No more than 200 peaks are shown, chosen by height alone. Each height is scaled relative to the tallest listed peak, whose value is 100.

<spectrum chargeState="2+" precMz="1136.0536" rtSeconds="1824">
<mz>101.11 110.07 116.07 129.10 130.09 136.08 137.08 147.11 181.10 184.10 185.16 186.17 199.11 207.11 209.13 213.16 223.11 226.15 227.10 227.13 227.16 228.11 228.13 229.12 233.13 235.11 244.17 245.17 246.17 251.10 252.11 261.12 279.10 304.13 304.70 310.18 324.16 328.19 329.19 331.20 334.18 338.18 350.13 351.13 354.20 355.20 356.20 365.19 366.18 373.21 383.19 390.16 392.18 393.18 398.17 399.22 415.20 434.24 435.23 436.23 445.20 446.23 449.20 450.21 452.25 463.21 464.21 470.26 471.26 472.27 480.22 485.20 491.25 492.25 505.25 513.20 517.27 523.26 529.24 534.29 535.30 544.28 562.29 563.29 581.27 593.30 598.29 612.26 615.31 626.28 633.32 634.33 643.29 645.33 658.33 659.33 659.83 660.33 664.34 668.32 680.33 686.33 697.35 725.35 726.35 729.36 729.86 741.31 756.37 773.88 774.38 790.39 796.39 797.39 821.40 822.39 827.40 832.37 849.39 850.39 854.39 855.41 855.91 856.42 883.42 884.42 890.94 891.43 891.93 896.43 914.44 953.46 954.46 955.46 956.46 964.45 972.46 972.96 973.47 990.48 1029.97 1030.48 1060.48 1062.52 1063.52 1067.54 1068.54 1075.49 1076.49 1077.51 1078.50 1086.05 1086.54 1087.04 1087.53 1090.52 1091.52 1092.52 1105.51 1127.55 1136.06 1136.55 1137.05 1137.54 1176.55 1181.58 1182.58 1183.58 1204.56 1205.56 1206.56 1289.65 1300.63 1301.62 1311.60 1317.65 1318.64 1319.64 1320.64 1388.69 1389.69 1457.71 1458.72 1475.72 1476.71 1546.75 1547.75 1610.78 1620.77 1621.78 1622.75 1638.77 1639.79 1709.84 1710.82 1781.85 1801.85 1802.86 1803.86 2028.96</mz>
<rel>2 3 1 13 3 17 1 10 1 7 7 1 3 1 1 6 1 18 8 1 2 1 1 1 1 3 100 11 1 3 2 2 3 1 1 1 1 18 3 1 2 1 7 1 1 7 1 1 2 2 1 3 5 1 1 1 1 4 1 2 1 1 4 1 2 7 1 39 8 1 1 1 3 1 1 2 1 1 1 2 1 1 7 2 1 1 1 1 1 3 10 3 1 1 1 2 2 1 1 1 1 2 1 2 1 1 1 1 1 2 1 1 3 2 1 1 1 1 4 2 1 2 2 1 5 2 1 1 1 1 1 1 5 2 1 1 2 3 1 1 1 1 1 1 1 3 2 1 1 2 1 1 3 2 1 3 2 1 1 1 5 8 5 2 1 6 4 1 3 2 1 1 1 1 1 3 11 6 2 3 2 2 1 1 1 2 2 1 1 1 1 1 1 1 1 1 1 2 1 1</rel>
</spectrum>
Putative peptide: VLDYAYK[Succinyl]HNLASYYPEPK
Certainty: near certain
Modified residues: succinylation on K7 | Formula: C107H151N23O32 | Calculated monoisotopic mass: 2270.0895 Da | Error: +1.4 ppm | Bond coverage: 16 of 17 | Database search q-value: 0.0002 | Source protein: NADP-dependent malic enzyme, mitochondrial (Me3, Q8BMF3) | Organism: Mus musculus | Residues whose order the peaks leave open: V1-L2
Peak assignments:
m/z 147.11: y(1) +K
m/z 244.17: y(2) +P
m/z 373.21: y(3) +E
m/z 470.26: y(4) +P
m/z 633.32: y(5) +Y
m/z 796.39: y(6) +Y
m/z 883.42: y(7) +S
m/z 954.46: y(8) +A
m/z 1067.54: y(9) +L
m/z 1181.58: y(10) +N
m/z 1318.64: y(11) +H
m/z 659.83: y(11)++
m/z 1546.75: y(12) +K[Succinyl]
m/z 773.88: y(12)++
m/z 855.41: y(13)++ +Y
m/z 890.94: y(14)++ +A
m/z 972.46: y(15)++ +Y
m/z 1029.97: y(16)++ +D
m/z 213.16: b(2) +VL
m/z 328.19: b(3) +D
m/z 491.25: b(4) +Y
m/z 562.29: b(5) +A
m/z 725.35: b(6) +Y
m/z 953.46: b(7) +K[Succinyl]
m/z 1090.52: b(8) +H
m/z 1204.56: b(9) +N
m/z 1317.65: b(10) +L
m/z 659.33: b(10)++
m/z 1388.69: b(11) +A
m/z 1475.72: b(12) +S
m/z 1638.77: b(13) +Y
m/z 1801.85: b(14) +Y
m/z 129.10: y(1)-H2O
m/z 130.09: y(1)-NH3
m/z 226.15: y(2)-H2O
m/z 355.20: y(3)-H2O
m/z 452.25: y(4)-H2O
m/z 615.31: y(5)-H2O
m/z 1301.62: y(11)-NH3
m/z 1077.51: y(17)-H2O++
m/z 310.18: b(3)-H2O
m/z 544.28: b(5)-H2O
m/z 1300.63: b(10)-NH3
m/z 686.33: b(11)-NH3++
m/z 1457.71: b(12)-H2O
m/z 729.36: b(12)-H2O++
m/z 1620.77: b(13)-H2O
m/z 185.16: a(2)
m/z 534.29: a(5)
m/z 1062.52: a(8)
m/z 1289.65: a(10)
m/z 1610.78: a(13)
m/z 199.11: internal-PE-CO
m/z 207.11: internal-YA-CO
m/z 223.11: internal-SY-CO
m/z 227.10: internal-PE
m/z 228.13: internal-NL
m/z 229.12: internal-LD
m/z 233.13: internal-YP-CO
m/z 235.11: internal-YA
m/z 251.10: internal-SY
m/z 252.11: internal-HN
m/z 261.12: internal-YP
m/z 279.10: internal-DY
m/z 324.16: internal-PEP
m/z 338.18: internal-K[Succinyl]H-CO
m/z 350.13: internal-DYA
m/z 365.19: internal-HNL
m/z 366.18: internal-K[Succinyl]H
m/z 390.16: internal-YPE
m/z 392.18: internal-YK[Succinyl]
m/z 398.17: internal-YAY
m/z 436.23: internal-HNLA
m/z 480.22: internal-K[Succinyl]HN
m/z 485.20: internal-ASYY
m/z 513.20: internal-DYAY
m/z 529.24: internal-YK[Succinyl]H
m/z 593.30: internal-K[Succinyl]HNL
m/z 626.28: internal-YAYK[Succinyl]
m/z 101.11: Imm-K
m/z 110.07: Imm-H
m/z 136.08: Imm-Y
m/z 137.08: Imm-Y isotope
m/z 186.17: a(2) isotope
m/z 227.16: y(2)-H2O isotope
m/z 228.11: internal-PE isotope
m/z 245.17: y(2) isotope
m/z 246.17: y(2) 2nd isotope
m/z 329.19: b(3) isotope
m/z 351.13: internal-DYA isotope
m/z 356.20: y(3)-H2O isotope
m/z 393.18: internal-YK[Succinyl] isotope
m/z 471.26: y(4) isotope
m/z 472.27: y(4) 2nd isotope
m/z 492.25: b(4) isotope
m/z 535.30: a(5) isotope
m/z 563.29: b(5) isotope
m/z 634.33: y(5) isotope
m/z 660.33: y(11)++ isotope
m/z 726.35: b(6) isotope
m/z 729.86: b(12)-H2O++ isotope
m/z 774.38: y(12)++ isotope
m/z 797.39: y(6) isotope
m/z 855.91: y(13)++ isotope
m/z 856.42: y(13)++ 2nd isotope
m/z 884.42: y(7) isotope
m/z 891.43: y(14)++ isotope
m/z 891.93: y(14)++ 2nd isotope
m/z 955.46: y(8) isotope
m/z 956.46: y(8) 2nd isotope
m/z 972.96: y(15)++ isotope
m/z 973.47: y(15)++ 2nd isotope
m/z 1030.48: y(16)++ isotope
m/z 1063.52: a(8) isotope
m/z 1068.54: y(9) isotope
m/z 1091.52: b(8) isotope
m/z 1182.58: y(10) isotope
m/z 1183.58: y(10) 2nd isotope
m/z 1205.56: b(9) isotope
m/z 1206.56: b(9) 2nd isotope
m/z 1319.64: y(11) isotope
m/z 1320.64: y(11) 2nd isotope
m/z 1389.69: b(11) isotope
m/z 1458.72: b(12)-H2O isotope
m/z 1476.71: b(12) isotope
m/z 1547.75: y(12) isotope
m/z 1621.78: b(13)-H2O isotope
m/z 1639.79: b(13) isotope
m/z 1802.86: b(14) isotope
m/z 1803.86: b(14) 2nd isotope

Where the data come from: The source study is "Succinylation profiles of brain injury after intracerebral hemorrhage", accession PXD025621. This sample is of Mus musculus origin. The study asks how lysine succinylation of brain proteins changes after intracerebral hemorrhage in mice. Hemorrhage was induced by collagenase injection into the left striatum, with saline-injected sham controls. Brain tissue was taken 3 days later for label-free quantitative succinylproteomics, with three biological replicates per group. Experimental condition: strain: C57BL/6; material: brain tissue; treatment: sham (saline injection); time: 3 days after surgery; extract: succinyllysine-enriched peptides. Protein cleavage by trypsin. The peptide ions were fragmented by HCD; the mass spectrometer was Q Exactive HF.